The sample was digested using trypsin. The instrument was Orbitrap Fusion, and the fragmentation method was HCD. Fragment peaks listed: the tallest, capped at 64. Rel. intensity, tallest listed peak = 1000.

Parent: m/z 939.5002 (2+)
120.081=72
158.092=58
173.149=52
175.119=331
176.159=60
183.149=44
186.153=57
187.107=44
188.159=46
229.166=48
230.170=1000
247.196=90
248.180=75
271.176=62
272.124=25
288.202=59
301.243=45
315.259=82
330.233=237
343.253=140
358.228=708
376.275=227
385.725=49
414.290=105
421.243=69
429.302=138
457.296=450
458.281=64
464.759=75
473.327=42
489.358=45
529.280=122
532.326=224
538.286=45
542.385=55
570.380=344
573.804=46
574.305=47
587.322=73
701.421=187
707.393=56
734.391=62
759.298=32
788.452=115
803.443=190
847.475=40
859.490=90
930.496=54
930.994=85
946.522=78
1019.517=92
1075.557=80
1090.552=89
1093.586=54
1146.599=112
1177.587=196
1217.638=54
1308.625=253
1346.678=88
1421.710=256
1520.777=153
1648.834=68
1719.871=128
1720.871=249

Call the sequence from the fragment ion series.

Precursor: m/z 939.5002; charge: 2+; neutral mass: 1876.986 Da.

y ladder, starting at 19.018 for water plus a proton, read from the C-terminus:
y1 175.119: +156.101 = R
y2 288.202: +113.083 = L/I
y4 532.326: +244.124 = maybe F + P, or L/I + M; order not shown
y ion 803.443: +271.117 = maybe D + R; order not shown
y ion 1019.517: +216.074 = maybe C + L/I, or D + T, or E + S; order not shown
y ion 1090.552: +71.035 = A
y ion 1177.587: +87.035 = S
y ion 1308.625: +131.038 = M
y ion 1421.710: +113.085 = L/I
y ion 1520.777: +99.067 = V
Gap between the last y ion and the whole peptide (MH+): 357.22 = Q with the terminal +229.16

From a start of one proton (1.007), the b ions read from the N-terminal end:
b1 358.228: +357.221 = Q with the terminal +229.16
b2 457.296: +99.068 = V
b3 570.380: +113.084 = L/I
b4 701.421: +131.041 = M
b5 788.452: +87.031 = S
b6 859.490: +71.038 = A
b7 946.522: +87.032 = S
b8 1075.557: +129.035 = E
b9 1146.599: +71.042 = A
b10 1217.638: +71.039 = A
b11 1346.678: +129.040 = E

What the steps support is [TMT6plex]-QVLMSASEAAE(244.124 Da)LR; they leave the rest open. L = Leu or Ile.

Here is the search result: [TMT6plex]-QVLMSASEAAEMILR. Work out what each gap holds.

244.124: MI, 244.125 by calculation
Calculated mass 1876.995 Da; observed 1876.986 Da.

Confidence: very high
Interpreted peaks: y1-NH3 (158.09), y1 (175.12), whole tag (230.17), y2-NH3 (271.18), int(EAA) (272.12), y2 (288.20), a1 (330.23), b1 (358.23), a2 (429.30), b2 (457.30), y4 (532.33), a3 (542.39), b3 (570.38), b4 (701.42), b5 (788.45), y7 (803.44), b6 (859.49), precursor-H2O(2+) (930.50), precursor-NH3(2+) (930.99), b7 (946.52), y9 (1019.52), b8 (1075.56), y10 (1090.55), b9 (1146.60), y11 (1177.59), b10 (1217.64), y12 (1308.63), b11 (1346.68), y13 (1421.71), y14 (1520.78)